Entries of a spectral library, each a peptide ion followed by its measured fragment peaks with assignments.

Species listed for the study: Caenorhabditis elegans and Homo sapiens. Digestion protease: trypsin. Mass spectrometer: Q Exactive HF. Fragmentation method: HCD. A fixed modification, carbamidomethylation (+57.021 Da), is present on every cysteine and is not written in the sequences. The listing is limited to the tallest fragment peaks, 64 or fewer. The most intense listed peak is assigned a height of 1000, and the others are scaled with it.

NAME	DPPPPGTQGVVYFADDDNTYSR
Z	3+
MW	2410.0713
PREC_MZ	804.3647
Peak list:
(169.096, 185), (175.119, 596) = y1,
(185.091, 272) = a2, (185.129, 193),
(186.123, 192), (195.112, 262),
(199.107, 180), (199.180, 348),
(201.122, 352), (204.134, 281),
(207.112, 196), (213.086, 225) = b2,
(227.102, 238), (227.175, 226),
(229.119, 208), (235.107, 205),
(235.145, 181), (244.163, 218),
(246.181, 240), (249.097, 281),
(251.149, 519), (262.150, 182) = y2,
(274.185, 195), (283.142, 310),
(298.140, 322), (303.666, 472),
(310.140, 214) = b3, (311.137, 295),
(324.155, 435), (336.130, 414),
(395.191, 352), (403.206, 190),
(421.217, 276), (425.206, 194) = y3,
(431.204, 536), (449.212, 850),
(559.255, 233), (562.295, 481),
(640.300, 474) = y5, (680.346, 700),
(712.351, 1000), (734.382, 212),
(740.376, 199), (755.334, 385) = y6,
(833.443, 399), (847.392, 381) = b9,
(870.360, 403) = y7, (899.471, 513),
(900.461, 265), (926.447, 193),
(946.461, 452) = b10, (965.505, 501),
(985.385, 749) = y8, (1029.507, 591),
(1045.537, 345) = b11, (1046.528, 232),
(1056.417, 827) = y9, (1058.414, 196),
(1203.497, 517) = y10, (1204.461, 262),
(1259.711, 543), (1262.636, 325),
(1326.648, 319), (1366.562, 223) = y11
$$$$
Reliability: near certain, 99%

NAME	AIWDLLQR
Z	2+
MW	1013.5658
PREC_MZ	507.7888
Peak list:
(72.081, 212), (76.034, 74),
(84.080, 88), (86.096, 1000) = immonium L/I,
(97.984, 68), (101.479, 69),
(110.071, 147), (120.081, 149),
(129.101, 70), (145.362, 66),
(157.133, 702) = a2, (159.091, 379) = immonium W,
(170.059, 162), (175.118, 177) = y1,
(185.128, 103) = b2, (303.644, 567),
(306.252, 79), (327.875, 75),
(416.262, 143) = y3, (497.765, 82),
(518.344, 70), (529.347, 230) = y4,
(644.371, 283) = y5, (697.505, 90),
(707.391, 92), (830.453, 207) = y6,
(897.188, 102)
$$$$
Reliability: near certain, 99%

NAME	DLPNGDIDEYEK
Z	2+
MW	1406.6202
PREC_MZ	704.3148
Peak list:
(102.055, 135) = immonium E, (110.071, 53),
(115.087, 106), (120.080, 69),
(125.071, 37), (129.102, 247) = y1-18,
(130.086, 155) = y1-17, (136.075, 156) = immonium Y,
(141.102, 36), (147.112, 245) = y1,
(157.118, 39), (157.133, 1000),
(167.081, 89), (172.073, 34),
(175.118, 48), (184.108, 77),
(185.128, 882), (195.076, 39),
(197.128, 131), (201.123, 649) = a2,
(212.102, 250), (213.086, 36),
(215.139, 191), (225.122, 138),
(229.118, 100) = b2, (240.135, 38),
(243.132, 147), (258.144, 72) = y2-18,
(276.155, 73) = y2, (303.639, 163),
(303.683, 41), (310.175, 44),
(314.170, 306), (327.130, 55),
(340.149, 99) = int(IDE-18), (358.158, 52) = int(IDE),
(367.124, 96), (384.152, 81) = int(PNGD),
(411.222, 75), (434.195, 38),
(439.218, 111) = y3, (452.209, 37),
(456.171, 79), (539.207, 44),
(568.262, 108) = y4, (590.256, 73) = y10^2,
(590.765, 51), (612.262, 51) = b6,
(640.303, 95), (641.318, 48),
(654.307, 84), (683.291, 135) = y5,
(684.285, 40), (769.332, 58),
(796.368, 146) = y6, (848.369, 35),
(866.387, 684), (911.392, 38) = y7,
(968.416, 216) = y8, (981.413, 168),
(1065.441, 67) = y9-17, (1082.461, 215) = y9,
(1094.500, 101), (1179.528, 136) = y10
$$$$
Reliability: near certain, 99%

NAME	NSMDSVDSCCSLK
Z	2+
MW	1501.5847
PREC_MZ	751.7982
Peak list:
(104.053, 518) = immonium M, (110.071, 370),
(110.605, 240), (112.050, 175),
(115.050, 204), (120.081, 179),
(129.102, 896) = y1-18, (130.087, 291) = y1-17,
(136.076, 177), (143.081, 175),
(143.118, 409), (147.112, 654) = y1,
(152.107, 182), (174.087, 433) = a2,
(185.418, 168), (187.108, 199) = int(SV),
(191.084, 183), (202.081, 783) = b2,
(213.247, 194), (215.103, 248) = int(VD),
(219.077, 220), (222.063, 342),
(265.492, 175), (286.138, 159),
(294.181, 242), (303.662, 391),
(315.110, 183) = b3-18, (316.104, 249),
(316.259, 172), (333.120, 253) = b3,
(415.179, 295), (642.027, 155),
(754.321, 562) = y6, (869.351, 1000) = y7,
(968.431, 367) = y8, (1055.439, 437) = y9,
(1170.483, 390) = y10
$$$$
Reliability: near certain, 99%